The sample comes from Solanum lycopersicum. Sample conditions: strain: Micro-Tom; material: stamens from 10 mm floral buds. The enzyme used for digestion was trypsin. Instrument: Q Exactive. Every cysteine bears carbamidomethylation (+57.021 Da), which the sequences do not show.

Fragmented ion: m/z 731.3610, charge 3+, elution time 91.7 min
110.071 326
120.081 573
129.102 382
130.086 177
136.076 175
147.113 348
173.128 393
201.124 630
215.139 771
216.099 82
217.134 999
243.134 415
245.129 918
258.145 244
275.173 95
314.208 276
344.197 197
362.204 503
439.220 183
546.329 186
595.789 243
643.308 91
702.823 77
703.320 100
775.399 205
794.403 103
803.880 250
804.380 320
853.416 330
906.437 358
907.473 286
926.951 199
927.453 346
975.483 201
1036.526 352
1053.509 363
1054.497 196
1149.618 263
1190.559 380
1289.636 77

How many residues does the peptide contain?
Residues: 19.

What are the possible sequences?
LEPFVTDTVHFMNDAISQK
ID confidence: secure
Other candidates: none

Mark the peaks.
{"110.07": "H immonium", "120.08": "F immonium", "129.10": "y1-H2O", "130.09": "y1-NH3", "147.11": "y1", "215.14": "a2", "216.10": "int SQ", "217.13": "int PF-CO", "243.13": "b2", "245.13": "int PF", "258.15": "y2-NH3", "275.17": "y2", "344.20": "y3-H2O", "362.20": "y3", "546.33": "y5", "595.79": "y10 2+", "775.40": "y7", "803.88": "y14 2+", "804.38": "y14 2+ iso1", "853.42": "y15 2+", "906.44": "y8", "926.95": "y16 2+", "927.45": "y16 2+ iso1", "975.48": "y17 2+", "1053.51": "y9", "1190.56": "y10", "1289.64": "y11"}
Further peaks fit a co-eluting peptide: SLLLELQNIYEK/2 at m/z 731.91, with b2 201.12, b3 314.21, y3 439.22, y6 794.40, y9 1149.62